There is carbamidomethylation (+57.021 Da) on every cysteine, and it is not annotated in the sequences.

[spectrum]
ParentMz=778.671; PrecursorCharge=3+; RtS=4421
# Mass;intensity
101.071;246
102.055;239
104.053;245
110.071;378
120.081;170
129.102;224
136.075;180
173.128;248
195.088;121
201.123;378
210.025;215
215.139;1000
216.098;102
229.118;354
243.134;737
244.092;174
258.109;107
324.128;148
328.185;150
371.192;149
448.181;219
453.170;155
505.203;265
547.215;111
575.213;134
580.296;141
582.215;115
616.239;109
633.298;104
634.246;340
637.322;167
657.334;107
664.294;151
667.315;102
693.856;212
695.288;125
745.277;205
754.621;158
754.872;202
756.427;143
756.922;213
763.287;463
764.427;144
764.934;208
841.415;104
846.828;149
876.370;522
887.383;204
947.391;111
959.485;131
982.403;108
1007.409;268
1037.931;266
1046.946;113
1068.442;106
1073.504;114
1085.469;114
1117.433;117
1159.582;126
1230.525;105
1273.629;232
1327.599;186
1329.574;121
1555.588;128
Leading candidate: IEQATVHSSMNEMLEEGHEY [firm, 99%]
Modified residues: none
Chemical formula: C97H148N26O37S2
Monoisotopic mass: 2332.9940 Da
Backbone bonds with an ion: 10 of 19
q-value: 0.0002
Protein match: Cytoplasmic FMR1-interacting protein 2 (CYFIP2, Q96F07)
Location: 60-79
Organism: Homo sapiens
Observed mass: 2332.991 Da
Order taken from the database: I1-E2, A4-V6, S8-E12, H18-Y20
Assigned peaks:
- Imm-Q, 101.071
- Imm-E, 102.055
- Imm-M, 104.053
- Imm-H, 110.071
- Imm-Y, 136.075
- internal-TV-CO, 173.128
- internal-GH, 195.088
- internal-TV, 201.123
- a2, 215.139
- internal-NE-CO, 216.098
- b2, 243.134
- internal-NE, 244.092
- internal-EQ, 258.109
- internal-EGH, 324.128
- b3, 371.192
- y3, 448.181
- internal-EEGH, 453.170
- y4, 505.203
- y5-H2O, 616.239
- y5, 634.246
- b12^2, 664.294
- y6-H2O, 745.277
- y6, 763.287
- y14^2, 846.828
- y7, 876.370
- y17^2, 982.403
- y8, 1007.409
- y18-NH3^2, 1037.931
- b19-NH3^2, 1068.442
- b12, 1327.599
- y13, 1555.588

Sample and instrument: Sample from Homo sapiens. The sample: material: prefrontal cortex, sarkosyl-insoluble filament extract; clinical group: FTLD-TDP type C; extract: sarkosyl-insoluble, chymotrypsin digest; fraction: 1. The proteins were cleaved with chymotrypsin. Instrument: Q Exactive Plus, HCD.